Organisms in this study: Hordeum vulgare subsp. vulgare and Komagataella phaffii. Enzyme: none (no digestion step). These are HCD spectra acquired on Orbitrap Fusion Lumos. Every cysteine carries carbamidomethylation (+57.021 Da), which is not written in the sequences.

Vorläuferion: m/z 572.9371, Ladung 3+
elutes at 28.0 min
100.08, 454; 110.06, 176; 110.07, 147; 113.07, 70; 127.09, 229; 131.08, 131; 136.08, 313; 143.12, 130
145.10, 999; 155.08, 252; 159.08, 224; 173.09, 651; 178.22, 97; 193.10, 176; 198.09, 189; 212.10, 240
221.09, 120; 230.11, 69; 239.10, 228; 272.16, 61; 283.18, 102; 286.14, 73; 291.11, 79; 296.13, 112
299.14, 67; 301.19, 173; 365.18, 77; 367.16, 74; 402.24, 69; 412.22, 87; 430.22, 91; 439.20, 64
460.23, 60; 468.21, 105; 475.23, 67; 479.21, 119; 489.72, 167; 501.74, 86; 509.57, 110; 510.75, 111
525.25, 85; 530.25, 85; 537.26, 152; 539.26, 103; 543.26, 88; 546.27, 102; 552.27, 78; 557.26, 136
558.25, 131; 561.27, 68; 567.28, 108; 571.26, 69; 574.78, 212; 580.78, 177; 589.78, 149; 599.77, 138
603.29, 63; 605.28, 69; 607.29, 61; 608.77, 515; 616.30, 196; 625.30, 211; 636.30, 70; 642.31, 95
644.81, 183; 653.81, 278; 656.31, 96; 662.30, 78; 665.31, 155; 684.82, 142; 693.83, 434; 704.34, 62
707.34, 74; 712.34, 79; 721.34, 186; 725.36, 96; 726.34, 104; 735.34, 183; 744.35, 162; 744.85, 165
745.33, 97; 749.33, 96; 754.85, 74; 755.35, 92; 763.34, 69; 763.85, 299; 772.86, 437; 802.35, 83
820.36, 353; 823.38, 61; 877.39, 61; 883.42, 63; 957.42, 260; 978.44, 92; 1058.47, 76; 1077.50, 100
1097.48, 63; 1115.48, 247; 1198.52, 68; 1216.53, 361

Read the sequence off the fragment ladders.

The neutral mass calculated from the precursor m/z 572.9371 and charge 3+ is 1715.789 Da.

In the y series, reading runs from the C-terminus and begins at water plus a proton (19.018):
y2 239.10: +220.08 = a gap (could be G + Y, in either order)
y3 296.13: +57.03 = G
y4 367.16: +71.03 = A
y5 468.21: +101.05 = T
y6 605.28: +137.07 = H
y7 662.30: +57.02 = G
y8 763.34: +101.04 = T
y9 820.36: +57.02 = G
y10 957.42: +137.06 = H
y11 1058.47: +101.05 = T
y12 1115.48: +57.01 = G
y13 1216.53: +101.05 = T
MH+ minus the last y ion: 500.27 = a stretch of undetermined residues

b ladder, starting at 1.007 for a proton, read from the N-terminus:
b2 173.09: +172.08 = a gap (could be A + T, in either order)
b3 230.11: +57.02 = G

Given the precursor mass, the b ion at 230.11 and the y ion at 1216.53 break bonds that are 271.16 apart: a stretch of undetermined residues

These steps get as far as [172.08 Da]G[271.16 Da]TGTHGTGHTAG[220.08 Da], leaving the gaps open.

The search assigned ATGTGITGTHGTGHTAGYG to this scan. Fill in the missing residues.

AT weighs 172.085, for the gap of 172.08.
TGI weighs 271.153, for the gap of 271.16.
YG weighs 220.085, for the gap of 220.08.
Total: 1715.786 Da calculated, 1715.789 Da from the precursor.

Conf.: 99%
Explained peaks: 110.07: imm H; 131.08: TG-CO internal; 136.08: imm Y; 145.10: a(2); 155.08: b(2)-H2O; 159.08: TG internal; 173.09: b(2); 212.10: b(3)-H2O; 221.09: y(2)-H2O; 230.11: b(3); 239.10: y(2); 272.16: TGI internal; 296.13: y(3); 367.16: y(4); 468.21: y(5); 479.21: y(10)²⁺; 558.25: y(12)²⁺; 599.77: y(13)-H2O²⁺; 605.28: y(6); 608.77: y(13)²⁺; 616.30: b(14)-H2O²⁺; 625.30: b(14)²⁺; 656.31: y(14)-H2O²⁺; 662.30: y(7); 665.31: y(14)²⁺; 684.82: y(15)-H2O²⁺; 693.83: y(15)²⁺; 735.34: y(16)-H2O²⁺; 744.35: y(16)²⁺; 744.85: y(16)²⁺+i; 745.33: y(8)-H2O; 763.34: y(8); 763.85: y(17)-H2O²⁺; 772.86: y(17)²⁺; 802.35: y(9)-H2O; 820.36: y(9); 823.38: y(18)²⁺; 957.42: y(10); 1058.47: y(11); 1097.48: y(12)-H2O; 1115.48: y(12); 1198.52: y(13)-H2O; 1216.53: y(13)